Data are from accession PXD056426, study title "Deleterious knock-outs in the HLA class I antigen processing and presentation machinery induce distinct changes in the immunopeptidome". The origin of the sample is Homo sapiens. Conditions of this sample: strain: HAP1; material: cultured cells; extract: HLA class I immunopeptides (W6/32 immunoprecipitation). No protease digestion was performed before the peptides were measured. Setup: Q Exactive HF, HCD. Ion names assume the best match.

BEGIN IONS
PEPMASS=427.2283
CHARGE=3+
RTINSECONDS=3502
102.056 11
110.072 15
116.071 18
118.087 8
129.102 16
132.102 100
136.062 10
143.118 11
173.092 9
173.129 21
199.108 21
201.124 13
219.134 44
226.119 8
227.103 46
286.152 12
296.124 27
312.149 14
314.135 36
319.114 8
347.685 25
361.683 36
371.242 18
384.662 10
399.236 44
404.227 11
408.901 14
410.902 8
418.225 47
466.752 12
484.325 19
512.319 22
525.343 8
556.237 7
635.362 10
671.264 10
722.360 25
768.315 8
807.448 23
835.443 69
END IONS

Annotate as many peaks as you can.
ion	m/z
y1	132.102
y2	219.134
b5(2+)	312.149
b6	722.360
b6(2+)	361.683
b7	835.443
b7(2+)	418.225
b8(2+)	466.752
y2-18	201.124
a2	173.092
a7	807.448
PE-28 internal	199.108
PE internal	227.103
RE internal	286.152
PES-18 internal	296.124
PES internal	314.135
imm(E)	102.056
imm(H)	110.072

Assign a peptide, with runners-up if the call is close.
AEHREVLPESL
Est. probability: 0.99
Close rivals: none